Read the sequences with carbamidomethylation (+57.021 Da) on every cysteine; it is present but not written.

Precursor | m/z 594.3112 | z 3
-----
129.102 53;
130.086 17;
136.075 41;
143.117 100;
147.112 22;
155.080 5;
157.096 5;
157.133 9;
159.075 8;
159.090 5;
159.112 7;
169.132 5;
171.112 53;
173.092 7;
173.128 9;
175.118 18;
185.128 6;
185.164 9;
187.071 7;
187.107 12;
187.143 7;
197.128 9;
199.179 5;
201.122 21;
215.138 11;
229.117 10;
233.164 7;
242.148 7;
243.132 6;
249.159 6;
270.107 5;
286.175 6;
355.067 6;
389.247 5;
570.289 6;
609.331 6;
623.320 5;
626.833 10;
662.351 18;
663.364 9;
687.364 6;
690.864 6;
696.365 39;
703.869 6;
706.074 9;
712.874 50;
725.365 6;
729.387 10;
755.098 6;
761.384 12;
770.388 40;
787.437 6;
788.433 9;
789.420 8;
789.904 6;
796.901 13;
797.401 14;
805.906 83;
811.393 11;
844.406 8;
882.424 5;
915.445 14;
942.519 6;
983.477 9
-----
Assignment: GLADTALRTADSGYLTR
Confidence in the match: secure
Molecular formula: C75H125N23O27 | Monoisotopic mass: 1779.9115 Da | Precursor mass error: +0.1 ppm | Matched intensity: 66% | Bond coverage: 13 of 16 | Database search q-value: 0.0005 | Observed mass: 1779.912 Da | Residues whose order the peaks leave open: G1-L2, G13-Y14, L15-T16
Assigned peaks: y1+ +R (175.12); y3+ +LT (389.25); y5+ +GY (609.33); y6+ +S (696.37); y7+ +D (811.39); y8+ +A (882.42); y9+ +T (983.48); y10++ +R (570.29); y11++ +L (626.83); y12++ +A (662.35); y13++ +T (712.87); y14++ +D (770.39); y15++ +A (805.91); b2+ +GL (171.11); b3+ +A (242.15); y13-H2O++ (703.87); y14-H2O++ (761.38); y15-H2O++ (796.90); y15-NH3++ (797.40); a2+ (143.12); int(TA-H2O) (155.08); int(LA-CO) (157.13); int(AD-CO) (159.08); int(TA) (173.09); int(LA) (185.13); int(AD) (187.07); int(LT-CO) (187.14); int(LT-H2O) (197.13); int(LT) (215.14); int(TAL) (286.18); Y immonium (136.08)

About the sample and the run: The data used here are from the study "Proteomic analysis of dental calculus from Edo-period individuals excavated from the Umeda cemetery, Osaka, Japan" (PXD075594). Palaeoproteomic analysis of dental calculus from premodern commoners buried in an urban cemetery, used to identify dietary proteins and assess the accessibility of food items. Calculus from each individual was extracted separately, and EDTA and pellet fractions were analysed by LC-MS/MS alongside bone collagen stable isotope analysis. Recorded for this sample: organism: Homo sapiens; material: dental calculus (archaeological). The digest was prepared with trypsin. The instrument in this experiment was Q Exactive Plus; ions were fragmented by HCD.